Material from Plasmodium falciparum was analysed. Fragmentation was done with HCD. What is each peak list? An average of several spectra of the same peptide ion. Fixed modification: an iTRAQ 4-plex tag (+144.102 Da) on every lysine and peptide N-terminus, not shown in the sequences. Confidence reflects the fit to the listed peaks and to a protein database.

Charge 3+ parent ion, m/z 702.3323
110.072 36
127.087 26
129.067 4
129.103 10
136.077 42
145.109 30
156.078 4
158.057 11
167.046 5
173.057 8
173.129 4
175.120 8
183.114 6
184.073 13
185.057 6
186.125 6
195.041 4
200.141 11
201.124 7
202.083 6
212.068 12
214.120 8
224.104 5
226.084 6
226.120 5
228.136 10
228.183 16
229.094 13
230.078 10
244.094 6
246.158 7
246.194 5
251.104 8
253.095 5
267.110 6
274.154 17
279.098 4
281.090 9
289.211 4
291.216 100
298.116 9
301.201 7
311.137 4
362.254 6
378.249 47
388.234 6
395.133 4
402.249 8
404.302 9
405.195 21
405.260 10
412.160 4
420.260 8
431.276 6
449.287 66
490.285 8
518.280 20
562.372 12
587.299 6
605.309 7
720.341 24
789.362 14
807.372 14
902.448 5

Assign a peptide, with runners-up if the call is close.
* EMLSDSLNNS[+79.9663]NNIASK, probability 0.90
* EMLSDS[+79.9663]LNNSNNIASK, probability 0.10
The doubt is over which residue is modified.

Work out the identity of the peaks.
291.216 -> y1, 449.287 -> y3, 378.249 -> y2, 145.109 -> cleaved tag, 720.341 -> b5, 405.195 -> b2, 518.280 -> b3, 274.154 -> b1, 789.362 -> b6-H2O, 807.372 -> b6, 229.094 -> internal NN, 562.372 -> y4, 200.141 -> internal LN-CO, 228.136 -> internal LN, 490.285 -> a3, 605.309 -> b4, 246.158 -> a1, 201.124 -> internal LS, 183.114 -> internal LS-H2O, 431.276 -> y3-H2O, 587.299 -> b4-H2O, 902.448 -> b7-H2O, 173.129 -> internal LS-CO

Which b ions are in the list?
b1, b2, b3, b4, b5 and b6.

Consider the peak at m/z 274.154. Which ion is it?
Assignment for m/z 274.154: b1, i.e. the first residue (E), charge 1+.